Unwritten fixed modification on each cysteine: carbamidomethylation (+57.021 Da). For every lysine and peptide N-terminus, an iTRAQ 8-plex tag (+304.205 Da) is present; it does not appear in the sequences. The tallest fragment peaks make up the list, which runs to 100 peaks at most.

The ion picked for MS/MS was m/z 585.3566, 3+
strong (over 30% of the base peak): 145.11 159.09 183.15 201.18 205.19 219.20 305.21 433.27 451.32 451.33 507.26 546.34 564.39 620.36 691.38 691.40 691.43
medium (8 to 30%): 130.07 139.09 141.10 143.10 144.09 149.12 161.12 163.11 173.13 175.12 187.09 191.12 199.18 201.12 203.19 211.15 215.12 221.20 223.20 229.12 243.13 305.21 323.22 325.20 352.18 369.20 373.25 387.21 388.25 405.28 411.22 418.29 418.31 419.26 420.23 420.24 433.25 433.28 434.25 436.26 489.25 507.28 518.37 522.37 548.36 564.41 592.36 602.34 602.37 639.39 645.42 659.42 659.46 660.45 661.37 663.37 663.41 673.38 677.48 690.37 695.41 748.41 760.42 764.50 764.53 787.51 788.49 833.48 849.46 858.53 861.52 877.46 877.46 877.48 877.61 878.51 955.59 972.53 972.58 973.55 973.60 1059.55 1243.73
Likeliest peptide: DSLAWLSLIK (confidence 0.99)
PTMs: only the fixed ones | Elemental formula: C68[13C]14H136N18[15N]2O21 | Calculated monoisotopic mass: 1753.0599 Da | Error: -6.8 ppm | Explained intensity: 25% | Bonds covered: 7 of 9 | Stretches of unproven order: S2-L3, L6-S7
Peak labels: 159.09 immonium W, 451.32 y1, 691.40 b4, 620.36 b3, 305.21 tag ion, 564.39 y2, 420.24 b1, 602.34 b3-H2O, 677.48 y3, 592.36 a3, 877.61 y5, 673.38 b4-H2O, 972.53 b6-H2O, 877.46 b5

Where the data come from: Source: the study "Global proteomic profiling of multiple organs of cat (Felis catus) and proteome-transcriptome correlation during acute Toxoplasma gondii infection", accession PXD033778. The origin of the sample is Felis catus. Experimental condition: time: 7 days post-infection. For digestion, trypsin was used. Source instrument: TripleTOF 5600.